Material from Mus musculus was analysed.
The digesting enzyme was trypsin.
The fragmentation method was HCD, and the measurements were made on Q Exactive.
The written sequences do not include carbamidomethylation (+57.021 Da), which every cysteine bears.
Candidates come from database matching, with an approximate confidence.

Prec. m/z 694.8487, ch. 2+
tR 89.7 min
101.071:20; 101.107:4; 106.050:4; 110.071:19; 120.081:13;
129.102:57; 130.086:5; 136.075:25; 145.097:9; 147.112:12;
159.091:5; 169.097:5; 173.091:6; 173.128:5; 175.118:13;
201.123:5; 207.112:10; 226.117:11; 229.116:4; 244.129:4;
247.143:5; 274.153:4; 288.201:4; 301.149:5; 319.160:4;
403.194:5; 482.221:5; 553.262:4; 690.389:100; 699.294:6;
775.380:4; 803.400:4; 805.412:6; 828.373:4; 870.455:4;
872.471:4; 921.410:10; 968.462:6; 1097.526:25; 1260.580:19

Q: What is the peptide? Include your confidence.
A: KYEYDPSFAIR - 99%

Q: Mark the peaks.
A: 175.118 y1; 288.201 y2; 690.389 y6; 805.412 y7; 1097.526 y9; 1260.580 y10; 699.294 b5; 274.153 b2-H2O; 403.194 b3-H2O; 101.107 a1; 120.081 imm F; 136.075 imm Y

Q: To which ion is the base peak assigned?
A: It is y6 at m/z 690.389: the last 6 residues (PSFAIR), charge 1+.

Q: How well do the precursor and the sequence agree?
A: Against the calculated m/z of 694.8459, the error is +4.1 ppm.

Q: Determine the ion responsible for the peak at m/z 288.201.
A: Ion: y2. m/z: 288.201. Corresponds to the last 2 residues (IR), charge 1+.